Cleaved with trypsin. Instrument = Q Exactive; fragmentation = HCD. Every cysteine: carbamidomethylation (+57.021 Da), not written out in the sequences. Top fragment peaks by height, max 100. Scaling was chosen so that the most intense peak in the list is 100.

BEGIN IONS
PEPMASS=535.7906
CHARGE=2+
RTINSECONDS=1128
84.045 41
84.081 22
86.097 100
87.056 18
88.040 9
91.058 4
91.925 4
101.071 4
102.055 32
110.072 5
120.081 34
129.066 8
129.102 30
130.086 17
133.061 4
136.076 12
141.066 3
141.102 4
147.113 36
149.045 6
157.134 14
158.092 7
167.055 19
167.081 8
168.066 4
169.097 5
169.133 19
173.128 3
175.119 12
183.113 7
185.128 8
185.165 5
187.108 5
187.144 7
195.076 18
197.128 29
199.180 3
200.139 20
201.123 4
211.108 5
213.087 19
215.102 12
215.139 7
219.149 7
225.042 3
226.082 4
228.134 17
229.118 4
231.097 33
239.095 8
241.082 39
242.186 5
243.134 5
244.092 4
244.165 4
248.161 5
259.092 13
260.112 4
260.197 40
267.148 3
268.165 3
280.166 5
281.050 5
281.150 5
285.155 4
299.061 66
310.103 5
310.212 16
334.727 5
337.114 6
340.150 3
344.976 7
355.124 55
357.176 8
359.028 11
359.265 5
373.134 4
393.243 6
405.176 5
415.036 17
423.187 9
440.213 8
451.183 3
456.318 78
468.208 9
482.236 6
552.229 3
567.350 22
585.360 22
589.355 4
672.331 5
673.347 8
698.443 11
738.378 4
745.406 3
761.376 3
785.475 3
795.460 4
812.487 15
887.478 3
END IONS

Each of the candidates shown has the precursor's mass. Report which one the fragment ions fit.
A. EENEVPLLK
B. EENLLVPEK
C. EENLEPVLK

Chosen: C (EENLEPVLK). The b and y ion matches total 6 for A, 6 for B and 9 for C.

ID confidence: confident
Annotated peaks:
| m/z | ion |
|---|---|
| 86.097 | imm L/I |
| 456.318 | y4 |
| 355.124 | b3-H2O |
| 84.045 | imm E-H2O |
| 260.197 | y2 |
| 241.082 | b2-H2O |
| 147.113 | y1 |
| 231.097 | a2 |
| 102.055 | a1 |
| 129.102 | y1-H2O |
| 197.128 | int PV |
| 84.081 | imm K-NH3 |
| 567.350 | y5-H2O |
| 585.360 | y5 |
| 200.139 | int NL-CO |
| 169.133 | int PV-CO |
| 87.056 | imm N |
| 130.086 | y1-NH3 |
| 228.134 | int NL |
| 310.212 | int PVL |
| 812.487 | y7 |
| 259.092 | b2 |
| 698.443 | y6 |
| 468.208 | b4-H2O |
| 357.176 | int ENL |
| 215.139 | int LE-CO |
| 242.186 | y2-H2O |
| 359.265 | y3 |
| 243.134 | int LE |
| 244.092 | int EN |
| 795.460 | y7-NH3 |
| 373.134 | b3 |
| 226.082 | int EN-H2O |